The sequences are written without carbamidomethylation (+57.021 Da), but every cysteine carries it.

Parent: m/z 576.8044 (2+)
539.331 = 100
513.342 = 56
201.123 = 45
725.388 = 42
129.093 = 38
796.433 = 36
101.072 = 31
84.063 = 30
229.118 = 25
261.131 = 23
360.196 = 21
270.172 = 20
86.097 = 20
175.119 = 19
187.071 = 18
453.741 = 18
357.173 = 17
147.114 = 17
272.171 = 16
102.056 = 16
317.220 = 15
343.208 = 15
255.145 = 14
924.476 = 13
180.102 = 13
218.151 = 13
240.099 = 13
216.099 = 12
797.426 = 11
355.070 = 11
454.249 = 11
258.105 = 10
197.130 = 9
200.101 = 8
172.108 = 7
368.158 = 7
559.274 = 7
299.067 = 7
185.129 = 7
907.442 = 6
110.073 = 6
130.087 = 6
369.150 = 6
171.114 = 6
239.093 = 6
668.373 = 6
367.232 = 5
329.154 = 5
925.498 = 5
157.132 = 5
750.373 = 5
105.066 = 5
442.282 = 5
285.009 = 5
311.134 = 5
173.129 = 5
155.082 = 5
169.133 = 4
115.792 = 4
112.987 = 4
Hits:
1) VEQAGEPVAPR (0.99)
Formula: C49H81N15O17 | Calculated monoisotopic mass: 1151.5935 Da | Explained intensity: 53% | Bond coverage: 9 of 10 | Protein: Zinc metalloprotease ZmpB (zmpB, Q9L7Q2) | Organism: Streptococcus pneumoniae | Residues whose order the peaks leave open: V1-E2
Marked peaks:
- 175.119: y1
- 272.171: y2
- 343.208: y3
- 442.282: y4
- 539.331: y5
- 270.172: y5^2+
- 668.373: y6
- 725.388: y7
- 796.433: y8
- 924.476: y9
- 229.118: b2
- 357.173: b3
- 255.145: y2-NH3
- 453.741: y9-H2O^2+
- 201.123: a2
- 169.133: internal-PV-CO
- 171.114: internal-VA
- 172.108: internal-QA-CO
- 187.071: internal-GE
- 197.130: internal-PV
- 200.101: internal-QA
- 101.072: immonium Q
- 102.056: immonium E

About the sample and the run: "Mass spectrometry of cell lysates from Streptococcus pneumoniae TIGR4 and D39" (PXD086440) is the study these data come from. The study's record names Streptococcus pneumoniae TIGR4 and Streptococcus pneumoniae D39. Recorded for this sample: strain: TIGR4; genotype: wild type; material: cell lysate; extract: size-exclusion fractions 4-5, >10 kDa, SDS-PAGE band. Digested with trypsin. The instrument used was Q Exactive HF.